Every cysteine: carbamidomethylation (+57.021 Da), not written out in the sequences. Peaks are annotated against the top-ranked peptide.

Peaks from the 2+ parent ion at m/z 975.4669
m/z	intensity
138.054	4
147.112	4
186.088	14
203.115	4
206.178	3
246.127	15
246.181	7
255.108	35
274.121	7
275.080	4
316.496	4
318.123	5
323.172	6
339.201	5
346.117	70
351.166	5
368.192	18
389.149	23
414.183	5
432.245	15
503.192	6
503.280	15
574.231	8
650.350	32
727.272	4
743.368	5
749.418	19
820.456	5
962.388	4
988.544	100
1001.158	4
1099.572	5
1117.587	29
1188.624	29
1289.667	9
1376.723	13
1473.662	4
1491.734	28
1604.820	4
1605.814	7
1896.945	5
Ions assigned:
m/z 988.544: y10
m/z 346.117: b3
m/z 650.350: y6
m/z 1188.624: y12
m/z 1117.587: y11
m/z 1491.734: y15
m/z 389.149: internal-CID
m/z 749.418: y7
m/z 246.127: internal-CI-CO
m/z 503.280: y5
m/z 432.245: y4
m/z 186.088: b2
m/z 1289.667: y13
m/z 574.231: b5
m/z 274.121: internal-CI
m/z 246.181: y2
m/z 1605.814: y16 13C
m/z 503.192: internal-NCID
m/z 820.456: y8
m/z 318.123: a3
m/z 1099.572: y11-H2O
m/z 339.201: internal-PAAV
m/z 1604.820: y16
m/z 962.388: b9
m/z 275.080: internal-NC
m/z 147.112: y1
Match: ANCIDSTAEPAAVFAGEVK [99%]
Theoretical neutral mass: 1948.9200 Da | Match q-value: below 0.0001 | From protein: rRNA 2'-O-methyltransferase fibrillarin (TRIADDRAFT_64190, B3S5V8)

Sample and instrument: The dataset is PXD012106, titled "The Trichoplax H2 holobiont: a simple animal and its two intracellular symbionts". The sample was obtained from Trichoplax sp. H2. The sample: material: whole animals. The protease used was trypsin. The measurements used Q Exactive as the mass spectrometer and HCD for fragmentation.